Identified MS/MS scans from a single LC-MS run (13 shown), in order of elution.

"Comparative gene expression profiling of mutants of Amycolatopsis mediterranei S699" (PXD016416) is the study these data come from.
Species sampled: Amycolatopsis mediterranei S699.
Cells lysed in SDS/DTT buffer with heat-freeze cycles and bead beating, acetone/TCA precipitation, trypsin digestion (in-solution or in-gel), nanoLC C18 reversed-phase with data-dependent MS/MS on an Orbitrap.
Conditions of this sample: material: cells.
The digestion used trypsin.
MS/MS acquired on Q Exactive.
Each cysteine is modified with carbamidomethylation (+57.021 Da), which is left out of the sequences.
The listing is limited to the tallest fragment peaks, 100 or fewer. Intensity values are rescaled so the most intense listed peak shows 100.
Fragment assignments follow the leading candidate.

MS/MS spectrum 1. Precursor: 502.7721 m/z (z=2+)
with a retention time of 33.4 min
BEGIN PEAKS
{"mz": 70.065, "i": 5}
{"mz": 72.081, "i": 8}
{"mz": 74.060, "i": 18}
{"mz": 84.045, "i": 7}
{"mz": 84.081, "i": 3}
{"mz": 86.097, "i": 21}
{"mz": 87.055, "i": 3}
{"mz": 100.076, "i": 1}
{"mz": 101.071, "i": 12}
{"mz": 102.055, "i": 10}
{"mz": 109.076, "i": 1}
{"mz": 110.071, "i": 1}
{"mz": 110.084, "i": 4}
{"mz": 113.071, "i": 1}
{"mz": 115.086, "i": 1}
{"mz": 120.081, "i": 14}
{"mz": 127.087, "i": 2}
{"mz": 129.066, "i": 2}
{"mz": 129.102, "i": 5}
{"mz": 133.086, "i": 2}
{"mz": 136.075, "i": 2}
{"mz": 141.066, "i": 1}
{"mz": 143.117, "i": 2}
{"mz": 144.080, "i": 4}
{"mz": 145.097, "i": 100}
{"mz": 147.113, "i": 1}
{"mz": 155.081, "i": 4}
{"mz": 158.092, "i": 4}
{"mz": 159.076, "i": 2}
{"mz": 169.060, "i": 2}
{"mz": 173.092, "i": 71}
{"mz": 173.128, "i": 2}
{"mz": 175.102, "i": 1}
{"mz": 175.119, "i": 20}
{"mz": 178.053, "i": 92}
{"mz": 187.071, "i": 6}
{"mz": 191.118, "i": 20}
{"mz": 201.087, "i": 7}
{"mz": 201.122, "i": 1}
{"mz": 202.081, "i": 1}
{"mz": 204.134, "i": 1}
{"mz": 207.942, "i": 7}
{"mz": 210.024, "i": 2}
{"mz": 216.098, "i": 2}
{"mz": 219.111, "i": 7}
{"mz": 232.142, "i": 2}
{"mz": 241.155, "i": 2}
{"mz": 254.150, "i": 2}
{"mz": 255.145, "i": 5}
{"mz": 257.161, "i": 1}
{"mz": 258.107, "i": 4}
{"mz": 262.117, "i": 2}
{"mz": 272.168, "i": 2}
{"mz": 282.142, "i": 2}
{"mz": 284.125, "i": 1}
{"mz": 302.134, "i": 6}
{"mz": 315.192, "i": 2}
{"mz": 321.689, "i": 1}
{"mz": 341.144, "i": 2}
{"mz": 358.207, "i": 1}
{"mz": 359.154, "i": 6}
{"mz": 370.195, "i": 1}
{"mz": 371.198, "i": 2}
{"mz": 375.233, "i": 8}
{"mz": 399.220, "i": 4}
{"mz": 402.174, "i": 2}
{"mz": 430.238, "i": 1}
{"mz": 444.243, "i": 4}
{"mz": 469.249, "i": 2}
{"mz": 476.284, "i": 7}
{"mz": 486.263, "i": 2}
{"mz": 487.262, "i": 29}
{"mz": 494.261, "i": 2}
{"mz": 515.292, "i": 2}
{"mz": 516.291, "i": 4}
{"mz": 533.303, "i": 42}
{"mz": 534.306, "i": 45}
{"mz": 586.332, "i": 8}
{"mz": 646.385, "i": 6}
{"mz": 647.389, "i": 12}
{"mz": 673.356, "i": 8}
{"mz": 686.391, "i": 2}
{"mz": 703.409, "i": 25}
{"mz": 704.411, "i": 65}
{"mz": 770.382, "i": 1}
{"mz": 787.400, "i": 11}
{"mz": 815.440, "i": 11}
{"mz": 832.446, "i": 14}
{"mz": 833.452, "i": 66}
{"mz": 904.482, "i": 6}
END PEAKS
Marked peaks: 175.119 = y1 +R | 375.233 = y3 +TV | 476.284 = y4 +T | 533.303 = y5 +G | 646.385 = y6 +L | 703.409 = y7 +G | 832.446 = y8 +E | 173.092 = b2 +TA | 302.134 = b3 +E | 359.154 = b4 +G | 158.092 = y1-NH3 | 257.161 = y2-NH3 | 358.207 = y3-NH3 | 515.292 = y5-H2O | 686.391 = y7-NH3 | 155.081 = b2-H2O | 284.125 = b3-H2O | 341.144 = b4-H2O | 74.060 = a1 | 145.097 = a2 | 494.261 = precursor-NH3²⁺ | 141.066 = int(GT-H2O) | 159.076 = int(GT) | 169.060 = int(EG-H2O) | 173.128 = int(TV-CO) | 187.071 = int(EG) | 201.087 = int(AE) | 201.122 = int(TV) | 258.107 = int(AEG) | 72.081 = imm. V | 84.045 = imm. E-H2O | 86.097 = imm. L/I | 102.055 = imm. E
Match: TAEGLGTTVR (99%)

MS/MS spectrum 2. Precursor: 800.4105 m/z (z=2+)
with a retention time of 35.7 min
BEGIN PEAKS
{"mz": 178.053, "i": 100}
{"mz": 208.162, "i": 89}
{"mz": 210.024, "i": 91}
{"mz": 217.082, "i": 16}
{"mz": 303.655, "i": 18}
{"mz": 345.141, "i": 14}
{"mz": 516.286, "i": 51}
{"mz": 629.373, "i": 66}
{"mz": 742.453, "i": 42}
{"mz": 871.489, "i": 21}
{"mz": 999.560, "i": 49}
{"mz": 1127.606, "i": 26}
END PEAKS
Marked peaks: 516.286 = y5 | 629.373 = y6 +L | 742.453 = y7 +I | 871.489 = y8 +E | 999.560 = y9 +Q | 1127.606 = y10 +Q | 217.082 = b2 +SE | 345.141 = b3 +Q
Match: SEQQQQEILGAVNR (99%)

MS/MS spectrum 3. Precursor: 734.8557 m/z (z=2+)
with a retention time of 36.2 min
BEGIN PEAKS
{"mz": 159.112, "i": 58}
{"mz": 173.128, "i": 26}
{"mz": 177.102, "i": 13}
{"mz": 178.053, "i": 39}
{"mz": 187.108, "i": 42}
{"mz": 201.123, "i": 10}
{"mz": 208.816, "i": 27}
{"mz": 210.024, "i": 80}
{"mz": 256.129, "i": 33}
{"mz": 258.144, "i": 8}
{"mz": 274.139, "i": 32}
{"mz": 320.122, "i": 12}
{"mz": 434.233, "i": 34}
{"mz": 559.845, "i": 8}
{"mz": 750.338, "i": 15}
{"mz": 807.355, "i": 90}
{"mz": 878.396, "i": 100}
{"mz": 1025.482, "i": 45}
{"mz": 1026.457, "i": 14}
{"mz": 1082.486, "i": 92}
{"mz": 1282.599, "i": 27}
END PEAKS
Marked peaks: 434.233 = y4 | 750.338 = y7 +SND | 807.355 = y8 +G | 878.396 = y9 +A | 1082.486 = y11 +GF | 1282.599 = y13 +SL | 187.108 = b2 +SV | 274.139 = b3 +S | 256.129 = b3-H2O | 159.112 = a2 | 173.128 = int(SL-CO) | 201.123 = int(SL) | 258.144 = int(SLG)
Match: SVSLGFAGSNDTGTR (99%)

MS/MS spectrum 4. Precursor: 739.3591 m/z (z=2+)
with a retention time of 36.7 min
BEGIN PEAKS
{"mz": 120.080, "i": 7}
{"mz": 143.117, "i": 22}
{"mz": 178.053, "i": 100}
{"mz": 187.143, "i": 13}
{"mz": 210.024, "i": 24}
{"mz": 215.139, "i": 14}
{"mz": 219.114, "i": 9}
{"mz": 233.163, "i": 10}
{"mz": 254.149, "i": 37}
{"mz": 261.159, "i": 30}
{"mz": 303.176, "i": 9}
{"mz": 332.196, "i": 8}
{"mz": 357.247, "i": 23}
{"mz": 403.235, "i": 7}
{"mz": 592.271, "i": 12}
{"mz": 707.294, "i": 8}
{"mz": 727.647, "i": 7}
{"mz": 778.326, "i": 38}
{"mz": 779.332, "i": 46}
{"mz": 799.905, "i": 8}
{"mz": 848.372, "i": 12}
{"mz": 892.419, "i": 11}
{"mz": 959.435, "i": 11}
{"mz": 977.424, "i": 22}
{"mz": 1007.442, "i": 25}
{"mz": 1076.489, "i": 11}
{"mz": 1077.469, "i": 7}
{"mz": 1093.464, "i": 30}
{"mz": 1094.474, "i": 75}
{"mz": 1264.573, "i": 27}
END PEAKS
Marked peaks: 592.271 = y5 | 707.294 = y6 +D | 778.326 = y7 +A | 1093.464 = y10 +SDI | 215.139 = b2 +LT | 254.149 = b3-H2O | 187.143 = a2
Match: LTGISDIADESNSR (90%)

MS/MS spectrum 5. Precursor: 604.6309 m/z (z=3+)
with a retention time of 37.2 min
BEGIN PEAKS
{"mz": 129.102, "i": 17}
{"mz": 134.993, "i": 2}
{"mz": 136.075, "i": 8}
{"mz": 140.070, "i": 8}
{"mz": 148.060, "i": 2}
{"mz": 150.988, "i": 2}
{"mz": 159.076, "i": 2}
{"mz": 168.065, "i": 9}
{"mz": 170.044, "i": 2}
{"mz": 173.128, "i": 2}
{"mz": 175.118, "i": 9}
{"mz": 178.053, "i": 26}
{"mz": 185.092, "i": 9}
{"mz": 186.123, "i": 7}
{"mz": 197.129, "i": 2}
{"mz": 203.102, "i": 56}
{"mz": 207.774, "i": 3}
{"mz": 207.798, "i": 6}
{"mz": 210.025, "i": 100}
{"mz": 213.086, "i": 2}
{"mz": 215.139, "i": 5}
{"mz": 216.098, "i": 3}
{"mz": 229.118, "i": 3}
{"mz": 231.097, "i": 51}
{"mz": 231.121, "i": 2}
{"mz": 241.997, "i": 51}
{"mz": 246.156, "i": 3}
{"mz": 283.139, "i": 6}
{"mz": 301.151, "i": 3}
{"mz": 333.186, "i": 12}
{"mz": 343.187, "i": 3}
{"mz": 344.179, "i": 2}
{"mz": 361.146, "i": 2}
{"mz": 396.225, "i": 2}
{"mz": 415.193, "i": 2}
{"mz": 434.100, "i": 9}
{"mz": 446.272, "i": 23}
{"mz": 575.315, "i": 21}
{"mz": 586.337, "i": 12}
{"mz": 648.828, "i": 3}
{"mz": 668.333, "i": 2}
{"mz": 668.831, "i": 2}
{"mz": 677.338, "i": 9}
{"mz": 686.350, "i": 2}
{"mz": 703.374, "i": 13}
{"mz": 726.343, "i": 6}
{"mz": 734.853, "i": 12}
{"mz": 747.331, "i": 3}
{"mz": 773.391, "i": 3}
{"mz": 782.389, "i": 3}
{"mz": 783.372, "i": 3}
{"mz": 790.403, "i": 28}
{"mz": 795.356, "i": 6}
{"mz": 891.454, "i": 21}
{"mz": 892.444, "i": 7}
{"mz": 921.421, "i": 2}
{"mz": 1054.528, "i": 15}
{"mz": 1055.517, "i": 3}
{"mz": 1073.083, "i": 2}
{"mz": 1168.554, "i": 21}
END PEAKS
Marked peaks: 175.118 = y1 +R | 246.156 = y2 +A | 333.186 = y3 +S | 446.272 = y4 +I | 575.315 = y5 +E | 703.374 = y6 +Q | 790.403 = y7 +S | 891.454 = y8 +T | 1054.528 = y9 +Y | 1168.554 = y10 +N | 648.828 = y11²⁺ +K | 677.338 = y12²⁺ +G | 734.853 = y13²⁺ +D | 231.097 = b2 +TE | 344.179 = b3 +I | 921.421 = b8 | 686.350 = y6-NH3 | 343.187 = y6-H2O²⁺ | 668.333 = y12-H2O²⁺ | 668.831 = y12-NH3²⁺ | 726.343 = y13-NH3²⁺ | 782.389 = y14-H2O²⁺ | 213.086 = b2-H2O | 203.102 = a2 | 159.076 = int(SA) | 186.123 = int(GK) | 216.098 = int(SQ) | 229.118 = int(ID) | 301.151 = int(DGK) | 415.193 = int(DGKN) | 136.075 = imm. Y
Match: TEIDGKNYTSQEISAR (99%)

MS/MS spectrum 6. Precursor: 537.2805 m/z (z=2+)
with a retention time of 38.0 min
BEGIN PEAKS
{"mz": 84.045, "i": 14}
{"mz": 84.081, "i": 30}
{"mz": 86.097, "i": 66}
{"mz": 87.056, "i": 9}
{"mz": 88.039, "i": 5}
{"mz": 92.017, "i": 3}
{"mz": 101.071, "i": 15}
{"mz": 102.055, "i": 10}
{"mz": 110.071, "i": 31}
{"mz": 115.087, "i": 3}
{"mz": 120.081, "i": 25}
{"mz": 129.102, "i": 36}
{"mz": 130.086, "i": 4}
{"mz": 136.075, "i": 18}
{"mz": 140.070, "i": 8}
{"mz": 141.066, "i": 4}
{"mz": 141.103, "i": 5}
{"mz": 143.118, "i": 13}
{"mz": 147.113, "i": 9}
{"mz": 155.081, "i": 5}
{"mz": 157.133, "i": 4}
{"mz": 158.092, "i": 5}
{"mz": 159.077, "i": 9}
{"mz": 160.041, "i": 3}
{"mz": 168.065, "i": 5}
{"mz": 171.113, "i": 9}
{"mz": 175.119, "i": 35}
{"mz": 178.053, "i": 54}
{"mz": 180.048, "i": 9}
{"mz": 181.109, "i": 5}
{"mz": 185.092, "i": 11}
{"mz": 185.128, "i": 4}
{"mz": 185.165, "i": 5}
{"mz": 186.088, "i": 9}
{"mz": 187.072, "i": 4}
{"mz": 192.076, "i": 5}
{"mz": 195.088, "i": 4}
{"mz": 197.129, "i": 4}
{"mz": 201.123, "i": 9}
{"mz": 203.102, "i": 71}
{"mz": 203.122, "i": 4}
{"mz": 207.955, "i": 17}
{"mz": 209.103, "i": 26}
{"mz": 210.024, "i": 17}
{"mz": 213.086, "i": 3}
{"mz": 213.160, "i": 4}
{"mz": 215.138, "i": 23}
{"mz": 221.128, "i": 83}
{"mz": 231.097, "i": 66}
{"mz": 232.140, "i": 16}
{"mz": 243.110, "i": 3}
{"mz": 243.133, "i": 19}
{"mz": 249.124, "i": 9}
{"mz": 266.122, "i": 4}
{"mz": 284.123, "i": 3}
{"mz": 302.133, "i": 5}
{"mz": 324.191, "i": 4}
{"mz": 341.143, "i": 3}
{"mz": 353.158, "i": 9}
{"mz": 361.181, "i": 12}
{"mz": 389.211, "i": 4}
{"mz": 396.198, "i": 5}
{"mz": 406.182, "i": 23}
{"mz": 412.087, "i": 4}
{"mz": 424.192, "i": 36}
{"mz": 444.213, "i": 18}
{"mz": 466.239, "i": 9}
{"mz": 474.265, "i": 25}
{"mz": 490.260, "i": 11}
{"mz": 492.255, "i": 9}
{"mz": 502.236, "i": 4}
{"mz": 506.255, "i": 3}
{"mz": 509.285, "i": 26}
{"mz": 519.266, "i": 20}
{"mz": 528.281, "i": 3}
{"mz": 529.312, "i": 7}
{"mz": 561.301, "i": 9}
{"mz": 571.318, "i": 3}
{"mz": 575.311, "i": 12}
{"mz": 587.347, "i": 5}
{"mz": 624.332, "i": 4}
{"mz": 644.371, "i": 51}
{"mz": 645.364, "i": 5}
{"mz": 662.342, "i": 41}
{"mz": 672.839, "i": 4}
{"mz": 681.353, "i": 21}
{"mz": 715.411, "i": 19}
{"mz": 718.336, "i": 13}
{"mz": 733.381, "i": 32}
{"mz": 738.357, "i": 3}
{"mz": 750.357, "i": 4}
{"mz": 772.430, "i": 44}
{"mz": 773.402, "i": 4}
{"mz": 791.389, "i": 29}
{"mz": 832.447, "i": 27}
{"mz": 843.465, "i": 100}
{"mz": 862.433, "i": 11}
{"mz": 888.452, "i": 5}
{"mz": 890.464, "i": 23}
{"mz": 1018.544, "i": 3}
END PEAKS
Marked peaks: 175.119 = y1 +R | 232.140 = y2 +G | 361.181 = y3 +E | 474.265 = y4 +I | 587.347 = y5 +L | 644.371 = y6 +G | 715.411 = y7 +A | 772.430 = y8 +G | 843.465 = y9 +A | 231.097 = b2 +TE | 302.133 = b3 +A | 158.092 = y1-NH3 | 213.086 = b2-H2O | 284.123 = b3-H2O | 341.143 = b4-H2O | 203.102 = a2 | 528.281 = precursor-H2O²⁺ | 186.088 = int(GAG) | 84.045 = imm. E-H2O | 86.097 = imm. L/I | 102.055 = imm. E
Match: TEAGAGLIEGR (90%)
Likely also present: EIVASGELTR (2+, m/z 537.79): 243.133 = b2 | 575.311 = y5 | 662.342 = y6 | 733.381 = y7 | 832.447 = y8

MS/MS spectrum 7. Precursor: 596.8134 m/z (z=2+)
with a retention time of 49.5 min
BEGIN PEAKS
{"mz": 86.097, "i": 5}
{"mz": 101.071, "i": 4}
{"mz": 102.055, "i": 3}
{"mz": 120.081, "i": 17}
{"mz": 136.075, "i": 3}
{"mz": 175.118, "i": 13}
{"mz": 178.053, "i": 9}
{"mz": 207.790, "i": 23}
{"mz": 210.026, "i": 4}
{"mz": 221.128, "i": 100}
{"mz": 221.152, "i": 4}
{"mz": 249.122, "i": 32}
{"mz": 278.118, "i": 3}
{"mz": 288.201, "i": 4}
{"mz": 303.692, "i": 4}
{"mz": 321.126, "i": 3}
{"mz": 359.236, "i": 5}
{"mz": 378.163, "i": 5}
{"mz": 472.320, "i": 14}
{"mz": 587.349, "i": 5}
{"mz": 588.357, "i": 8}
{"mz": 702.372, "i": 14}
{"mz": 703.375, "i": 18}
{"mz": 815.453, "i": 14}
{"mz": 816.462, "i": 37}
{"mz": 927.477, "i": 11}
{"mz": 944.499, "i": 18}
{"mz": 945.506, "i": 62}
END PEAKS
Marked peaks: 175.118 = y1 +R | 288.201 = y2 +L | 359.236 = y3 +A | 472.320 = y4 +L | 587.349 = y5 +D | 702.372 = y6 +D | 815.453 = y7 +L | 944.499 = y8 +E | 249.122 = b2 +TF | 378.163 = b3 +E | 927.477 = y8-NH3 | 221.128 = a2 | 86.097 = imm. L/I | 102.055 = imm. E | 120.081 = imm. F
Match: TFELDDLALR (99%)

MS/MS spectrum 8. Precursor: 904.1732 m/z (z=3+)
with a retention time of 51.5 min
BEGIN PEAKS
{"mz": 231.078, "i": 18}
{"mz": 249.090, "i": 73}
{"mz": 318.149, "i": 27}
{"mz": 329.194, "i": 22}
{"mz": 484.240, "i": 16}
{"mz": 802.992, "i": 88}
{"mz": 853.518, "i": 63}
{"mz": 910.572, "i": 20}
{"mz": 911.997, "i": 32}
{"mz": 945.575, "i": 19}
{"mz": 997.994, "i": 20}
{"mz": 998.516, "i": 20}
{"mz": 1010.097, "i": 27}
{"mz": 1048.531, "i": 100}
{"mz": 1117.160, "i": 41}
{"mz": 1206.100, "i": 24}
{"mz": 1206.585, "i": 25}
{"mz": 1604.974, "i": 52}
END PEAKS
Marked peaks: 1604.974 = y15 | 802.992 = y15²⁺ | 853.518 = y16²⁺ +T | 945.575 = y18²⁺ +AI | 1010.097 = y19²⁺ +E | 249.090 = b2 +M[+15.9949]T | 231.078 = b2-H2O
Match: M[+15.9949]TTQDVEAITPQTLINIRPIGAAIK (90%)

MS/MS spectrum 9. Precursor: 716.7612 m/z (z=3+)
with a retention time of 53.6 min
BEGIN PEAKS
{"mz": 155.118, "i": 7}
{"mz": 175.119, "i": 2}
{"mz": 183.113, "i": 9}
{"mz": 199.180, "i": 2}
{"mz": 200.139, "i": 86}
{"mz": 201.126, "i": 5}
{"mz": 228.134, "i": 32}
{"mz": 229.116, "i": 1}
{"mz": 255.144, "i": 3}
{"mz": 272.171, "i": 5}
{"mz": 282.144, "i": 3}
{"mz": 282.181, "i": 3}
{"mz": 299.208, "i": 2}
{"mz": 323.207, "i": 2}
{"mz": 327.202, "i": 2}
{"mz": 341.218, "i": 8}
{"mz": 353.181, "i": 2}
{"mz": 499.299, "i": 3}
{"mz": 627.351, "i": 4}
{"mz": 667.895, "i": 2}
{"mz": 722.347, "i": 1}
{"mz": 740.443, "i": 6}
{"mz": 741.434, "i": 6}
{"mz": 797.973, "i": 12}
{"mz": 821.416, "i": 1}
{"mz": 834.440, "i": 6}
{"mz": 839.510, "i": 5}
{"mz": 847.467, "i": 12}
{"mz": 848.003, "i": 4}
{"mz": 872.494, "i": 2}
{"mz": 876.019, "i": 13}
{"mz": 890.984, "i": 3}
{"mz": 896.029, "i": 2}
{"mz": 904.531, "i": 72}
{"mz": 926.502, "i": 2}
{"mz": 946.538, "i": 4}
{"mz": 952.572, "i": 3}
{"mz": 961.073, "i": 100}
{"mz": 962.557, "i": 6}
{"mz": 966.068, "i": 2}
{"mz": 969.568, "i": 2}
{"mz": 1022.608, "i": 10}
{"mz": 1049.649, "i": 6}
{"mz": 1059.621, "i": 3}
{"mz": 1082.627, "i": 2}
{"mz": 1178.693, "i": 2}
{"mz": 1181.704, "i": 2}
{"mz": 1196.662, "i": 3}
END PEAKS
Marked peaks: 175.119 = y1 +R | 272.171 = y2 +P | 499.299 = y4 +NI | 627.351 = y5 +Q | 740.443 = y6 +I | 839.510 = y7 +V | 1049.649 = y9 +PI | 1178.693 = y10 +E | 667.895 = y11²⁺ +R | 741.434 = y12²⁺ +F | 797.973 = y13²⁺ +I | 876.019 = y15²⁺ +GV | 904.531 = y16²⁺ +G | 961.073 = y17²⁺ +L | 228.134 = b2 +NI | 341.218 = b3 +L | 255.144 = y2-NH3 | 323.207 = b3-H2O | 952.572 = b9-H2O | 200.139 = a2 | 327.202 = int(LGGV)
Match: NILGGVIFREPIVIQNIPR (99%)

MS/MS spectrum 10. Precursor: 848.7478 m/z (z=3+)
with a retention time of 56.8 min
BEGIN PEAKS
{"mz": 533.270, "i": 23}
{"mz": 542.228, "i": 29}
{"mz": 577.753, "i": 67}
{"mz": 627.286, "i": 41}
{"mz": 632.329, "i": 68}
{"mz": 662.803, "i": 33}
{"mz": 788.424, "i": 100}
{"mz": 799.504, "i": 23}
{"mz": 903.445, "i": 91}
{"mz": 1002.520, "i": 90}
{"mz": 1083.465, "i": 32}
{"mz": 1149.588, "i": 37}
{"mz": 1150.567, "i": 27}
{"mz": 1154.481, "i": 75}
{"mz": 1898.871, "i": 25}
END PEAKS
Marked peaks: 533.270 = y5 | 632.329 = y6 +V | 788.424 = y8 +GV | 903.445 = y9 +D | 1002.520 = y10 +V | 1149.588 = y11 +F | 1083.465 = b10 | 542.228 = b10²⁺ | 1154.481 = b11 +A | 577.753 = b11²⁺ | 627.286 = b12²⁺ +V | 662.803 = b13²⁺ +A
Match: HSIVDATDEDAVAAFVDGVVAETGR (90%)

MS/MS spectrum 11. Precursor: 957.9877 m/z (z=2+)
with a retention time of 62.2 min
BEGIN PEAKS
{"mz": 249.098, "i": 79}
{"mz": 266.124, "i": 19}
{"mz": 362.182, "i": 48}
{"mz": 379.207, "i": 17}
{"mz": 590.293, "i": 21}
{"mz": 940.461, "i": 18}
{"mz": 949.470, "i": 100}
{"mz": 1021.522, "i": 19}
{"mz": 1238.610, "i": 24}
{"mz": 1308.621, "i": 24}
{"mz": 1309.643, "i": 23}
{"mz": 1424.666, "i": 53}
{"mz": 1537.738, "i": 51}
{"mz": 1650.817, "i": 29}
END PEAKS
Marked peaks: 1021.522 = y9 | 1308.621 = y12 +ATD | 266.124 = b2 +QH | 379.207 = b3 +L | 249.098 = b2-NH3 | 362.182 = b3-NH3 | 590.293 = b5-NH3 | 949.470 = precursor-NH3²⁺
Match: QHLLDATDADALAEYIR (90%)

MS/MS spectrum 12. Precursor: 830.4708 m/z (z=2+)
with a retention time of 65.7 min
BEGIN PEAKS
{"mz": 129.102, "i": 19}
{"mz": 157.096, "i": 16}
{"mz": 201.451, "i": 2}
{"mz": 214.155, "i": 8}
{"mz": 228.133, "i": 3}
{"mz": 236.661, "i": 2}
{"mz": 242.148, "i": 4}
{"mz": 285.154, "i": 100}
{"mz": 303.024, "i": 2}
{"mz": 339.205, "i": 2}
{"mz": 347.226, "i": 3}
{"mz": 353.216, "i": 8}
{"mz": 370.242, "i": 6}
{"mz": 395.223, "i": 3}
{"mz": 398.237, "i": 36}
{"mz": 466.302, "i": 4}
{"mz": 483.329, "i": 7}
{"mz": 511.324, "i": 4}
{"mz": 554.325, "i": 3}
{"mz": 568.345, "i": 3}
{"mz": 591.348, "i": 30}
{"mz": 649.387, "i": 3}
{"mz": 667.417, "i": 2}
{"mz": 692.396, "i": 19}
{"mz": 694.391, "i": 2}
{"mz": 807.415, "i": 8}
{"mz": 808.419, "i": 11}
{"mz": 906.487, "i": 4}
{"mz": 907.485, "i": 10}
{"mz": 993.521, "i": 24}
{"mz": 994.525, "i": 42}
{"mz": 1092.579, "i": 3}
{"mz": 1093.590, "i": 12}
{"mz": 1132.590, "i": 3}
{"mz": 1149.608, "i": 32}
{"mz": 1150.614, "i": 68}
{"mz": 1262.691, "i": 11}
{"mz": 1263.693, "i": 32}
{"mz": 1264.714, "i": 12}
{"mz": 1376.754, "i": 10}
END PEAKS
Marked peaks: 347.226 = y3 +SLK | 591.348 = y5 +PF | 692.396 = y6 +T | 807.415 = y7 +D | 906.487 = y8 +V | 993.521 = y9 +S | 1092.579 = y10 +V | 1149.608 = y11 +G | 1262.691 = y12 +L | 157.096 = b2 +GV | 285.154 = b3 +Q | 398.237 = b4 +I | 511.324 = b5 +L | 568.345 = b6 +G | 667.417 = b7 +V | 1132.590 = y11-NH3 | 129.102 = a2 | 370.242 = a4 | 483.329 = a5 | 214.155 = int(QI-CO) | 228.133 = int(VQ) | 242.148 = int(QI)
Match: GVQILGVSVDTPFSLK (99%)

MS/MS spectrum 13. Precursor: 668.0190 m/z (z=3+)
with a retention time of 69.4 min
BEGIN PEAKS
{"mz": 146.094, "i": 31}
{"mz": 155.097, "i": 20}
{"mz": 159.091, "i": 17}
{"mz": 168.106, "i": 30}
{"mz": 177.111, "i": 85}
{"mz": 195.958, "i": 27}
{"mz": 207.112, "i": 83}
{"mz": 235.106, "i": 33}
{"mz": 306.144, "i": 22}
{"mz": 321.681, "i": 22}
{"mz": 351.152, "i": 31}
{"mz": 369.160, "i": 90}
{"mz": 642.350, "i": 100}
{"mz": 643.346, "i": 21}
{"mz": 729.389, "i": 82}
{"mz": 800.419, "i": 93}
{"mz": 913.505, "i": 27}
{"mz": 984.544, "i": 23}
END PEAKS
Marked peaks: 642.350 = y6 | 321.681 = y6²⁺ | 729.389 = y7 +S | 800.419 = y8 +A | 913.505 = y9 +L | 984.544 = y10 +A | 235.106 = b2 +SF | 306.144 = b3 +A | 207.112 = a2 | 159.091 = imm. W
Match: SFAADGGLWIALASPAAVER (90%)